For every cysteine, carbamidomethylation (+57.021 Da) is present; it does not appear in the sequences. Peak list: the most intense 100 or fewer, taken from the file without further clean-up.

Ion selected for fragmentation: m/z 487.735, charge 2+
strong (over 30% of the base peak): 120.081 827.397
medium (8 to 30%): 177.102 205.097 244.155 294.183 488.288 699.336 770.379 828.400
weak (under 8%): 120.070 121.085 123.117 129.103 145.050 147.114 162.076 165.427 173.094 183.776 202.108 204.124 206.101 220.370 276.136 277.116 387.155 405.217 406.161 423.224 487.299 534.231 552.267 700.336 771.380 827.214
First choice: FGAFEEFK
Estimated confidence: 0.99
Molecular formula: C48H63N9O13; Monoisotopic mass: 973.4545 Da; Share of listed intensity explained: 76%; Neutral mass: 973.455 Da; Residues whose order the peaks leave open: none
Annotated peaks: 120.081 F immonium, 827.397 y7+, 205.097 b2+, 699.336 y5+, 294.183 y2+, 828.400 y7+ iso1, 770.379 y6+, 177.102 a2+, 147.114 y1+, 405.217 y3-H2O+, 423.224 y3+, 276.136 b3+, 406.161 int(FEE), 129.103 y1-H2O+, 552.267 y4+, 121.085 F immonium iso1, 771.380 y6+ iso1, 534.231 b5-H2O+, 206.101 b2+ iso1, 700.336 y5+ iso1

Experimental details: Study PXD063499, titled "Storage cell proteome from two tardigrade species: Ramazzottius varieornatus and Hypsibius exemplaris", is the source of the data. Species in the dataset: Ramazzottius varieornatus and Hypsibius exemplaris. Storage cells from 100 starved adults per replicate isolated in HBSS, filtered (35 µm), processed with iST kit (lysis, trypsin digestion); nanoLC C18 120 min gradient, Orbitrap Exploris 480 with FAIMS (CV -45/-60), DDA HCD. For digestion, trypsin was used. Instrument used: Orbitrap Exploris 480. Fragmentation used: HCD.